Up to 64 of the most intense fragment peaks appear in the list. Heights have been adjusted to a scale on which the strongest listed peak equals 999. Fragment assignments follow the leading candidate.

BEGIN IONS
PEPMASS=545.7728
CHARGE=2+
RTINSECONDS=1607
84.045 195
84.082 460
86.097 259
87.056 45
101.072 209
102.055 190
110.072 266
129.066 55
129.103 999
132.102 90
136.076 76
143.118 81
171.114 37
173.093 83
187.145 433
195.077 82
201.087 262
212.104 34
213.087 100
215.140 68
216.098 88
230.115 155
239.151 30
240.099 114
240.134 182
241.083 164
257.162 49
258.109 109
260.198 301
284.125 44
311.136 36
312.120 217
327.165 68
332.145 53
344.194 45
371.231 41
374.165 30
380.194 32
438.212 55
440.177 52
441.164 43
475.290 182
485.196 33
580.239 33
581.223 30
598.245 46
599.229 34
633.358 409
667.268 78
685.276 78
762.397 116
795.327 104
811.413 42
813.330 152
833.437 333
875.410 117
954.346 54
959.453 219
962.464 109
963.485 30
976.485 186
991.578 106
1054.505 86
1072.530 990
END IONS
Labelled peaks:
mz,ion
132.102,y1+ +I
260.198,y2+ +K
475.290,y4+ +SQ
633.358,y6+ +SA
762.397,y7+ +E
833.437,y8+ +A
258.109,b2+ +QE
959.453,b9+
371.231,y3-NH3+
240.099,b2-H2O+
241.083,b2-NH3+
311.136,b3-H2O+
312.120,b3-NH3+
440.177,b4-H2O+
441.164,b4-NH3+
598.245,b6-H2O+
599.229,b6-NH3+
685.276,b7-H2O+
813.330,b8-H2O+
101.072,a1+
230.115,a2+
344.194,SQK internal
374.165,SASQ internal
84.045,imm E-H2O
84.082,imm K-NH3
86.097,imm L/I
102.055,imm E
ID: QEAESASQKI
Estimated probability: 99%
Precursor mass error: +0.8 ppm | Explained intensity: 45% | Bonds covered: 6 of 9 | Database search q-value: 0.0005 | Protein: Rho GTPase-activating protein 29 (ARHGAP29, Q52LW3) | Taxon: Homo sapiens | Measured neutral mass: 1089.531 Da | Order not shown by the fragments: Q1-E2, S5-A6, S7-Q8

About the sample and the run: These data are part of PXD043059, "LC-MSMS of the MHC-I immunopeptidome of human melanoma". Sampled organism(s): Homo sapiens. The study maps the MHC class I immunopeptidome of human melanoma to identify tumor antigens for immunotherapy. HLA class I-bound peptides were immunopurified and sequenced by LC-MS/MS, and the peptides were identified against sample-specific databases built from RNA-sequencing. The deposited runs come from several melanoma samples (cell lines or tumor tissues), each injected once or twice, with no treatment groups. Recorded for this sample: extract: MHC class I immunoprecipitated peptides. These peptides were analyzed without prior protease digestion. The experiment used orbitrap as its mass spectrometer.